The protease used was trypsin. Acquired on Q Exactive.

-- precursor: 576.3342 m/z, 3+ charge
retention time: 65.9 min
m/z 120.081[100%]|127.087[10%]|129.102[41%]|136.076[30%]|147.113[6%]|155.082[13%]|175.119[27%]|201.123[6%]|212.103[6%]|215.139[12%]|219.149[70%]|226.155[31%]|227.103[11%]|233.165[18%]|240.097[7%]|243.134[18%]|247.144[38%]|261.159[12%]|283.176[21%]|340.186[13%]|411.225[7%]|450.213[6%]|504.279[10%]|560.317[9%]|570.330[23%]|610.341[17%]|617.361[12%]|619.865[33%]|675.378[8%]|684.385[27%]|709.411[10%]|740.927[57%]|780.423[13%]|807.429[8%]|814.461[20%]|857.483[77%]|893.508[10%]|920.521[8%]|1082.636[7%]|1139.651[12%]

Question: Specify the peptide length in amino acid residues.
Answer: Peptide length = 16 residues.

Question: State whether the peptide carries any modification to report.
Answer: No, none.

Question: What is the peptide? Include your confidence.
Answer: VFLEVGPKPSLSNLAR
P(correct): 99%

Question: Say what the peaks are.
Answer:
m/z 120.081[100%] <F immonium>|127.087[10%] <int GP-CO>|129.102[41%] <?>|136.076[30%] <?>|147.113[6%] <?>|155.082[13%] <int GP>|175.119[27%] <y1>|201.123[6%] <int SL>|212.103[6%] <?>|215.139[12%] <int LE-CO>|219.149[70%] <a2>|226.155[31%] <int PK>|227.103[11%] <?>|233.165[18%] <int FL-CO>|240.097[7%] <?>|243.134[18%] <int LE>|247.144[38%] <b2>|261.159[12%] <int FL>|283.176[21%] <int GPK>|340.186[13%] <?>|411.225[7%] <?>|450.213[6%] <?>|504.279[10%] <?>|560.317[9%] <y5>|570.330[23%] <y11^2>|610.341[17%] <?>|617.361[12%] <?>|619.865[33%] <y12^2>|675.378[8%] <y13-H2O^2>|684.385[27%] <y13^2>|709.411[10%] <?>|740.927[57%] <y14^2>|780.423[13%] <?>|807.429[8%] <?>|814.461[20%] <y15^2>|857.483[77%] <y8>|893.508[10%] <?>|920.521[8%] <?>|1082.636[7%] <y10>|1139.651[12%] <y11>

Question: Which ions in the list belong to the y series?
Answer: y1, y5, y8, y10, y11, y12, y13, y14 and y15.

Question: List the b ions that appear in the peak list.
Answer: b2.

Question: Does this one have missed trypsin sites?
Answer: Count: 0.

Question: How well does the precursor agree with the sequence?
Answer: Theoretical m/z = 576.3332, thus error = +1.7 ppm.